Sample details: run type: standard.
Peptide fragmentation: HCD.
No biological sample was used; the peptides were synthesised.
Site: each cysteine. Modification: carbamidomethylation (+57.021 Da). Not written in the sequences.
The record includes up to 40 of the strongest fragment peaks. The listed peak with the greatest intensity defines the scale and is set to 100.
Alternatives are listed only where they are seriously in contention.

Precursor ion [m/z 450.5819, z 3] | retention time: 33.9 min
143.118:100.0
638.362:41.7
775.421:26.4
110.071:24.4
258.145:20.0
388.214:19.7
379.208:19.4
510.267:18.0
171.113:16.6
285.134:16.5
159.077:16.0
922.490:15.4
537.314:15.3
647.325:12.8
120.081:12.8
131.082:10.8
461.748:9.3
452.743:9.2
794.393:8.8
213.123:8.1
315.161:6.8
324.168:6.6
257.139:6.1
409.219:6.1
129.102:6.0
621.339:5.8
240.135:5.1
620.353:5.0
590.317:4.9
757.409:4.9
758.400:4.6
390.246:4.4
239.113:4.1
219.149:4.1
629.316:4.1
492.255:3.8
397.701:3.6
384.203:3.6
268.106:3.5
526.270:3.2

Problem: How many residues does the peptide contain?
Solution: The peptide has 12 residues.

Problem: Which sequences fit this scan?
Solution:
1. GLSAVFHTFSRK 99%

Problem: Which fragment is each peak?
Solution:
a2 143.118
y5 638.362
y6 775.421
H immonium 110.071
b3 258.145
y6²⁺ 388.214
y6-H2O²⁺ 379.208
b2 171.113
FH internal 285.134
SA internal 159.077
y7 922.490
y4 537.314
F immonium 120.081
SA-CO internal 131.082
y7²⁺ 461.748
y7-H2O²⁺ 452.743
FH-CO internal 257.139
y1-H2O 129.102
y5-NH3 621.339
b3-H2O 240.135
y5-H2O 620.353
y10²⁺ 590.317
y6-H2O 757.409
y6-NH3 758.400
y3 390.246
HT internal 239.113
TFSR internal 492.255
VFH internal 384.203

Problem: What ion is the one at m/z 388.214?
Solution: Identity of m/z 388.214: y6²⁺ - the last 6 residues (HTFSRK), charge 2+.

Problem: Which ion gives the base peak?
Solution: For m/z 143.118, the assignment is a2: the first 2 residues (GL), charge 1+, minus CO.